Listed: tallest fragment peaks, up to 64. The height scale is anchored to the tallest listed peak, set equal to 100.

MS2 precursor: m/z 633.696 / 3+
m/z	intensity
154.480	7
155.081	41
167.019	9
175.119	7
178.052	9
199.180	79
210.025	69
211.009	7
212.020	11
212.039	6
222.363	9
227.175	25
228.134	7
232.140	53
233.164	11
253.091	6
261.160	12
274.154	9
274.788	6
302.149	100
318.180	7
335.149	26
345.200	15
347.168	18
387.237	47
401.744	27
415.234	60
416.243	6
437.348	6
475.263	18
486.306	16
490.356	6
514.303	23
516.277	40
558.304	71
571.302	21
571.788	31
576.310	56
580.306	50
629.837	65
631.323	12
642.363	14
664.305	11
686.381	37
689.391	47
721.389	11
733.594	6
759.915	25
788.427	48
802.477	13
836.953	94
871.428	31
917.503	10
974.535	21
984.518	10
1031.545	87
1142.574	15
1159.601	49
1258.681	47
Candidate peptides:
#1 IIPGFIVQGGDILTKDGR (firm)
Modified residues: none
Elemental formula: C86H143N23O25
Calculated mass: 1898.0625 Da
Share of listed intensity explained: 79%
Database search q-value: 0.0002
Measured neutral mass: 1898.066 Da
Fragment annotation: 155.081 is int PG; 175.119 is y1; 199.180 is a2; 227.175 is b2; 228.134 is int VQ; 232.140 is y2; 233.164 is int FI-CO; 261.160 is int FI; 302.149 is int PGF; 318.180 is int GFI; 345.200 is y6^2+; 347.168 is y3; 401.744 is y7^2+; 415.234 is int IPGF; 475.263 is y4; 514.303 is int PGFIV; 516.277 is y10^2+; 558.304 is y5-H2O; 571.302 is y11-H2O^2+; 571.788 is y11-NH3^2+; 576.310 is y5; 580.306 is y11^2+; 629.837 is y12^2+; 642.363 is int PGFIVQ; 686.381 is y13^2+; 689.391 is y6; 759.915 is y14^2+; 788.427 is y15^2+; 802.477 is y7; 836.953 is y16^2+; 917.503 is y8; 1031.545 is y10; 1142.574 is y11-NH3; 1159.601 is y11; 1258.681 is y12

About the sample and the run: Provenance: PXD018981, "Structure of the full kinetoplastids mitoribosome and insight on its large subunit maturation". Organisms in this study: Leishmania tarentolae and Trypanosoma cruzi cruzi. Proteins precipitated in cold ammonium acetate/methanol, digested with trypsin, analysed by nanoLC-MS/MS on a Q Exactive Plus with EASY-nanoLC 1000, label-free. For digestion, trypsin was used.